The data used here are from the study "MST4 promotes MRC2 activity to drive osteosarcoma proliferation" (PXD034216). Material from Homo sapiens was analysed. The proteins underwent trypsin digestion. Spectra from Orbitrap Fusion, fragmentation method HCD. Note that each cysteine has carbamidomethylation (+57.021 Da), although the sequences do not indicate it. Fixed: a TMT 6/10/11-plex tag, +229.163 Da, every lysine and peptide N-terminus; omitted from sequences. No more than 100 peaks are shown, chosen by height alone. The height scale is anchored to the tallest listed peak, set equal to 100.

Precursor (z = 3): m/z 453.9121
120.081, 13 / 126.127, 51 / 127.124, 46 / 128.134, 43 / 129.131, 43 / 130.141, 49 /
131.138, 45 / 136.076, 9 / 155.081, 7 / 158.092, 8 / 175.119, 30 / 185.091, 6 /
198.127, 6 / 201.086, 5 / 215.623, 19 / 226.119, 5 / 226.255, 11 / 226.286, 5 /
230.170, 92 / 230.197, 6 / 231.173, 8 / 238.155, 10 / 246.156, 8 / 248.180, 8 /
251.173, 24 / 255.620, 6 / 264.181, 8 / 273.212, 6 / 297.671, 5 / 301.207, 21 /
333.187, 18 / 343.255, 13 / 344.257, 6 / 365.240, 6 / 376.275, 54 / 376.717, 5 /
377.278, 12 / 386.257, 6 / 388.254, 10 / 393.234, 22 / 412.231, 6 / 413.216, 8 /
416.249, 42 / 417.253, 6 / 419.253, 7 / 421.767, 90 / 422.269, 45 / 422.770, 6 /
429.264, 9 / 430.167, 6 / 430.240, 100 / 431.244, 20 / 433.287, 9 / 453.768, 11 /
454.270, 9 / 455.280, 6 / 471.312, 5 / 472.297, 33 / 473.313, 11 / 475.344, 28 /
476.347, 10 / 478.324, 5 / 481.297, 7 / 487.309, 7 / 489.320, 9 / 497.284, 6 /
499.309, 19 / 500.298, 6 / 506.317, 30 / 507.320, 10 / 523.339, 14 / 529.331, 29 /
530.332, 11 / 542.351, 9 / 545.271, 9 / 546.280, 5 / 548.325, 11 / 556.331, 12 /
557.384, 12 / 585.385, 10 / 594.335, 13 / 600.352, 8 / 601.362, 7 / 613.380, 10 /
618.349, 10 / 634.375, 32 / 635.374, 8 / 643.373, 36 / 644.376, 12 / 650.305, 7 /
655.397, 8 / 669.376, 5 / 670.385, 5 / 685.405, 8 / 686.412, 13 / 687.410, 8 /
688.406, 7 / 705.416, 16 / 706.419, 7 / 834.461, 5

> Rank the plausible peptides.
WINATDPSAR - high, 99%

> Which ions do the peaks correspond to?
mz,ion
430.240,y4
230.170,cleaved tag
126.127,tag reporter
130.141,tag reporter
127.124,tag reporter
131.138,tag reporter
128.134,tag reporter
129.131,tag reporter
416.249,b1
643.373,b3
175.119,y1
529.331,b2
431.244,y4 M+1
215.623,y4²⁺
333.187,y3
644.376,b3 M+1
530.332,b2 M+1
388.254,a1
545.271,y5
413.216,y4-NH3
158.092,y1-NH3
231.173,cleaved tag M+1
246.156,y2
417.253,b1 M+1
412.231,y4-H2O

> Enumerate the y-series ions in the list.
y1, y2, y3, y4 and y5.

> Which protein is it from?
Asparagine synthetase [glutamine-hydrolyzing] (ASNS, P08243), residues 541 to 550.